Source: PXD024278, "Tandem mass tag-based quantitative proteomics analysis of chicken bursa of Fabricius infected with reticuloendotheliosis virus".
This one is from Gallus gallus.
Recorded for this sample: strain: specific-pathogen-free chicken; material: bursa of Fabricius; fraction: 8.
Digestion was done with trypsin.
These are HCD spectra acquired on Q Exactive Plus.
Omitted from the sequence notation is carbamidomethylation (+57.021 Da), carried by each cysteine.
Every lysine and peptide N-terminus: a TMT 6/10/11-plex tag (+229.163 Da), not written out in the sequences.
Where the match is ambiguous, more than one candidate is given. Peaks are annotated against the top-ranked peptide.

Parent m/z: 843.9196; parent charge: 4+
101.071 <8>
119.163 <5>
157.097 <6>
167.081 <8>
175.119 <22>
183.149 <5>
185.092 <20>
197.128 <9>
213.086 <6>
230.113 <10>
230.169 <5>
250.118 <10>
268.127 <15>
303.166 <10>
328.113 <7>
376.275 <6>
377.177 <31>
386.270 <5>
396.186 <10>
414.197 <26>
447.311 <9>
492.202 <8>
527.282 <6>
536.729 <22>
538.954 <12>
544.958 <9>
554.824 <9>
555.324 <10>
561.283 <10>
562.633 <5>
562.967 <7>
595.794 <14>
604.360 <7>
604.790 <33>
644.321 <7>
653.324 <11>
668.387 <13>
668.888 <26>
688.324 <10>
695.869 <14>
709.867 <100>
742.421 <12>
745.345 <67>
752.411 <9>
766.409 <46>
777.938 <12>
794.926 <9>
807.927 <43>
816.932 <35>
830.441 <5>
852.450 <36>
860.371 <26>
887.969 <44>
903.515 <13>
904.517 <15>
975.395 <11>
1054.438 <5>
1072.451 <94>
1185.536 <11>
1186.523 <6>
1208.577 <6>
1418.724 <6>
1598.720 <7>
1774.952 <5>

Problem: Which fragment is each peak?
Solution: 175.119: y1 | 377.177: y3 | 492.202: y4 | 688.324: y6 | 745.345: y7 | 860.371: y8 | 975.395: y9 | 1072.451: y10 | 536.729: y10++ | 1185.536: y11 | 1598.720: y15 | 386.270: b1 | 561.283: b7++ | 653.324: b9++ | 1418.724: b10 | 709.867: b10++ | 766.409: b11++ | 816.932: b12++ | 852.450: b13++ | 887.969: b14++ | 1054.438: y10-H2O | 595.794: b8-H2O++ | 644.321: b9-H2O++ | 807.927: b12-H2O++ | 157.097: SP-CO internal | 167.081: SP-H2O internal | 185.092: SP internal | 197.128: PV internal | 213.086: PD internal | 230.113: TQ internal | 328.113: PDD internal | 414.197: PSTQ internal | 527.282: PSTQL internal | 101.071: immonium Q | 230.169: whole tag

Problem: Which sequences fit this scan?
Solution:
#1 RPTETFCSPLITAAPSTQLPDDGPVDSDR - 99%

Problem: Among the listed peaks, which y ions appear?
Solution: y1, y3, y4, y6, y7, y8, y9, y10, y11 and y15.

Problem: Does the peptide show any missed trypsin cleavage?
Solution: Zero.